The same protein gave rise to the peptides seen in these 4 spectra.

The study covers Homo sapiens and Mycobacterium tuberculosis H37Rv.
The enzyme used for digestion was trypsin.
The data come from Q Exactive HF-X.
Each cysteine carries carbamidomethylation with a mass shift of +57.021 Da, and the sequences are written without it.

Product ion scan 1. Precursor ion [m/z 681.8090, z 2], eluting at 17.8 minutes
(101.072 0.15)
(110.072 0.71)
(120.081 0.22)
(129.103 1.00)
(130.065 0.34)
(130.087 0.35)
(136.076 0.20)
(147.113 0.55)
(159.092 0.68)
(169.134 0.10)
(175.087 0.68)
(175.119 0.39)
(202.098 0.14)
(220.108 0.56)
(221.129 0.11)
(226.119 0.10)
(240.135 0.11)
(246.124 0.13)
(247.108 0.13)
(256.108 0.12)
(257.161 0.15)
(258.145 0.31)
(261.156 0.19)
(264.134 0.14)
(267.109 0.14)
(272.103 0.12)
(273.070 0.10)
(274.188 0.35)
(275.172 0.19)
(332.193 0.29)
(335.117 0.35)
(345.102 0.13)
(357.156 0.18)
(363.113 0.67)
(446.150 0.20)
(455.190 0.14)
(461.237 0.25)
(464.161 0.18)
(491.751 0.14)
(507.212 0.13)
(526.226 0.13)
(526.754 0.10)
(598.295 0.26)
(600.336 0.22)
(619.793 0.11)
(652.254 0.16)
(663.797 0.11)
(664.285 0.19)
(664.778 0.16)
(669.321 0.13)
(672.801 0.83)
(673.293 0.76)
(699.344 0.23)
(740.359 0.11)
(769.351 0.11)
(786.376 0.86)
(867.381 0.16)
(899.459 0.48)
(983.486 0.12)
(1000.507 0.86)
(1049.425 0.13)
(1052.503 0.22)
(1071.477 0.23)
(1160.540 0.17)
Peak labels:
immonium H	110.072
y1-H2O	129.103
y1-NH3	130.087
y1	147.113
immonium W	159.092
a1	175.087
y2	261.156
int(HE)	267.109
y3	332.193
a2	335.117
b2-H2O	345.102
b2	363.113
b3-H2O	446.150
int(STHE)	455.190
y4	461.237
b3	464.161
y9-H2O^2	491.751
b8-H2O^2	507.212
y5	598.295
parent-H2O^2	672.801
parent-NH3^2	673.293
y6	699.344
y7-NH3	769.351
y7	786.376
y8	899.459
y9-NH3	983.486
y9	1000.507
y10	1160.540
Candidates: {"W[Oxidation]CTISTHEANK": "90%"}

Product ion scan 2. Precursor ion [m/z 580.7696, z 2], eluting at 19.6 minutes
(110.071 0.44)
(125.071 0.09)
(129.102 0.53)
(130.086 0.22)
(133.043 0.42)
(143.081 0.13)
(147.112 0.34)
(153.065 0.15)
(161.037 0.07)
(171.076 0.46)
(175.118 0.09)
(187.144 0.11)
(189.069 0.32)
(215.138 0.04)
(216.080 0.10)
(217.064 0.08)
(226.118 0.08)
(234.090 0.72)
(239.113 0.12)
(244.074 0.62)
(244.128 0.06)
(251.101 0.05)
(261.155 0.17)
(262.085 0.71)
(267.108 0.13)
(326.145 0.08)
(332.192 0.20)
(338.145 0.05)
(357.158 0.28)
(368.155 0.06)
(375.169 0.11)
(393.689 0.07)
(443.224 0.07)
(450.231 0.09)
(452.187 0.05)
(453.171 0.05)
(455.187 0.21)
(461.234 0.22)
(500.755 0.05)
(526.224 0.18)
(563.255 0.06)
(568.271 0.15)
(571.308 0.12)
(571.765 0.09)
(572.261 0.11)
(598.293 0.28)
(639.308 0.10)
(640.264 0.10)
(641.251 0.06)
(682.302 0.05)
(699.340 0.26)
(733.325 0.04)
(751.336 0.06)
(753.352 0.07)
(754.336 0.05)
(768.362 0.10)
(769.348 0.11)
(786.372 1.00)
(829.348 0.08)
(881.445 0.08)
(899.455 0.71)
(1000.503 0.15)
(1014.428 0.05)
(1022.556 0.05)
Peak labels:
immonium H	110.071
y1-H2O	129.102
y1-NH3	130.086
a1	133.043
y1	147.112
int(TI-CO)	187.144
int(TI)	215.138
a2	234.090
int(TH)	239.113
b2-H2O	244.074
y2-NH3	244.128
y2	261.155
b2	262.085
int(HE)	267.108
int(STH)	326.145
y3	332.192
int(HEA)	338.145
b3-H2O	357.158
int(THE)	368.155
b3	375.169
y7^2	393.689
y4-H2O	443.224
y8^2	450.231
int(HEAN)	452.187
int(STHE)	455.187
y4	461.234
y9^2	500.755
parent-H2O^2	571.765
parent-NH3^2	572.261
y5	598.293
b6-H2O	682.302
y6	699.340
y7-H2O	768.362
y7-NH3	769.348
y7	786.372
b7	829.348
y8-H2O	881.445
y8	899.455
y9	1000.503
b9	1014.428
Candidates: {"CTISTHEANK": "99%"}

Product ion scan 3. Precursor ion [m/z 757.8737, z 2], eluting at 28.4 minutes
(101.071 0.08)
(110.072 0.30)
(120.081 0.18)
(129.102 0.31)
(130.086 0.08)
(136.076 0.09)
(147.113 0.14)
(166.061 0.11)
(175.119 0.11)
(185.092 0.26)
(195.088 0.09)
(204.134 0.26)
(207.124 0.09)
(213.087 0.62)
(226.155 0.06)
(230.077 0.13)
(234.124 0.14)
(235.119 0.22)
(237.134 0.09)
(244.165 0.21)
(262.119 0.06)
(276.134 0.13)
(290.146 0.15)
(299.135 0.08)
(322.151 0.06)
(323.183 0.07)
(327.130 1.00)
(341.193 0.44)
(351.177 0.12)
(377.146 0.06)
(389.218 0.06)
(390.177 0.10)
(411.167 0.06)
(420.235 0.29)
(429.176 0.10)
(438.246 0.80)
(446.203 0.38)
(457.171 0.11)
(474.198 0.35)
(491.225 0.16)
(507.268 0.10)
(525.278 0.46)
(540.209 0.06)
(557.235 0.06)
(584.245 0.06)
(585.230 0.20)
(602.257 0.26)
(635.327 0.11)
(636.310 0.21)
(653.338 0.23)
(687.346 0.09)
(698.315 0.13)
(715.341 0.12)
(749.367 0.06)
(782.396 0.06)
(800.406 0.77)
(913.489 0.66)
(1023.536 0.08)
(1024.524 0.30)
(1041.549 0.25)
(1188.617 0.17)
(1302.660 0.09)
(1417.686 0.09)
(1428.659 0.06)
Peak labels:
immonium Q	101.071
immonium H	110.072
immonium F	120.081
y1-H2O	129.102
y1-NH3	130.086
y1	147.113
a2	185.092
int(HG)	195.088
y2	204.134
int(PH-CO)	207.124
b2	213.087
int(DN)	230.077
int(NF-CO)	234.124
int(PH)	235.119
int(NF)	262.119
int(FQ)	276.134
a3	299.135
int(SPH)	322.151
y3-H2O	323.183
b3	327.130
y3	341.193
int(DNF)	377.146
int(FQL)	389.218
int(NFQ)	390.177
y4-H2O	420.235
y4	438.246
a4	446.203
b4-NH3	457.171
b4	474.198
y5-H2O	507.268
y5	525.278
b5-H2O	584.245
b5-NH3	585.230
b5	602.257
y6-H2O	635.327
y6-NH3	636.310
y6	653.338
a6	687.346
b6-NH3	698.315
b6	715.341
parent-NH3^2	749.367
y7-H2O	782.396
y7	800.406
y8	913.489
y9-H2O	1023.536
y9-NH3	1024.524
y9	1041.549
y10	1188.617
y11	1302.660
y12	1417.686
Candidates: {"PDNFQLFQSPHGK": "99%"}

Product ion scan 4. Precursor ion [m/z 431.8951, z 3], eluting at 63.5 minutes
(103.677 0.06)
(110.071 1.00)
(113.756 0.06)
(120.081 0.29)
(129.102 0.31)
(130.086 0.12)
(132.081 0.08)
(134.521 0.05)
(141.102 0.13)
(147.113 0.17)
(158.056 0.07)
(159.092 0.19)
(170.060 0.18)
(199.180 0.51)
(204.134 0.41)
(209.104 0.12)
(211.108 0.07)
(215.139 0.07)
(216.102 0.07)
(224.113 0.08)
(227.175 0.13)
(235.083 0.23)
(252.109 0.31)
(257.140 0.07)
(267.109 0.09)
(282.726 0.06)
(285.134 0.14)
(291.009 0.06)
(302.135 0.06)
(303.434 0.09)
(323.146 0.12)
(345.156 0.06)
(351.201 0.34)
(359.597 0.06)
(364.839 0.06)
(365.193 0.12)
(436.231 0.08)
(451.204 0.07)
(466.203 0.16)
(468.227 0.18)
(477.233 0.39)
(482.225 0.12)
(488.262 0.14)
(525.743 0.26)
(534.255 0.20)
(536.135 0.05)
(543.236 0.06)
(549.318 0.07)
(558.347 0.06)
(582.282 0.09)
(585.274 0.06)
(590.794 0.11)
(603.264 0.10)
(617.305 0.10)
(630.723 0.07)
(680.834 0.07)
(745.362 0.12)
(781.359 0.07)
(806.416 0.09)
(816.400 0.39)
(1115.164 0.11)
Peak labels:
immonium H	110.071
immonium F	120.081
y1-H2O	129.102
y1-NH3	130.086
y1	147.113
a2	199.180
y2	204.134
int(HA)	209.104
int(NH-CO)	224.113
b2	227.175
int(NH)	252.109
int(HF-CO)	257.140
int(EH)	267.109
int(HF)	285.134
int(NHA)	323.146
y3	351.201
int(LNH)	365.193
int(LNHA)	436.231
int(NHAQ)	451.204
int(HAQE)	466.203
y8-H2O^2	468.227
y8^2	477.233
y4	488.262
y9-NH3^2	525.743
y9^2	534.255
b5	549.318
y10-NH3^2	582.282
y10^2	590.794
y5	617.305
y6	745.362
b7	806.416
y7	816.400
Candidates: {"LLNHAQEHFGK": "99%"}

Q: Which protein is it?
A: Serotransferrin (TF, Q29443, Bos taurus).

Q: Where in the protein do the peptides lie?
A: WCTISTHEANK (27-37), CTISTHEANK (28-37), LLNHAQEHFGK (289-299), PDNFQLFQSPHGK (302-314).

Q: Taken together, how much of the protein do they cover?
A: Covered residues: 35/704 (5%).